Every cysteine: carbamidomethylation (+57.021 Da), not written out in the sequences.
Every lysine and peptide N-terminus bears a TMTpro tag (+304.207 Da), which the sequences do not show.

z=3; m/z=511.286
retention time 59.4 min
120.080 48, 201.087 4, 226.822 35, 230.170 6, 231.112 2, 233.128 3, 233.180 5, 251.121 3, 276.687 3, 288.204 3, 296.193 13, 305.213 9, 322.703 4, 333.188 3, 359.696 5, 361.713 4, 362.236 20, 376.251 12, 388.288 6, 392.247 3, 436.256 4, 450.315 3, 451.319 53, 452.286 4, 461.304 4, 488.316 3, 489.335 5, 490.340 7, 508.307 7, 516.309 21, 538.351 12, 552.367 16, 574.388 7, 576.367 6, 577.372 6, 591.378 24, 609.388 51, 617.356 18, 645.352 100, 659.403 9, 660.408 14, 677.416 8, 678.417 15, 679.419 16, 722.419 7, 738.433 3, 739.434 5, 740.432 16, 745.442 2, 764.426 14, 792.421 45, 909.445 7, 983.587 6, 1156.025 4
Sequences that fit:
1. GPGEFMGTK: 99%
Chemical formula: C56[13C]14H112N12[15N]4O19S | Monoisotopic mass: 1530.8361 Da | Bonds covered: 7 of 8 | Protein: ATP-dependent DNA helicase RecG (recG, Q6MKR1) | Position in protein: 632-640 | Neutral mass: 1530.836 Da | Order not shown by the fragments: P2-G3
Peak labels:
imm(F)	120.080
y2²⁺	276.687
y3-H2O²⁺	296.193
tag ion	305.213
y4-H2O²⁺	361.713
b1	362.236
y1	451.319
a3	488.316
b3	516.309
y2	552.367
y3-H2O	591.378
y3	609.388
a4	617.356
b4	645.352
y4-H2O	722.419
y4	740.432
a5	764.426
b5	792.421

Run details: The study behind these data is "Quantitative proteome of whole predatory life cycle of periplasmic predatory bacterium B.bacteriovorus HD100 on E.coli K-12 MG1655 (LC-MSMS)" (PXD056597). Source organism: Bdellovibrio bacteriovorus HD100. For digestion, trypsin was used. Spectra were acquired on Orbitrap Fusion Lumos.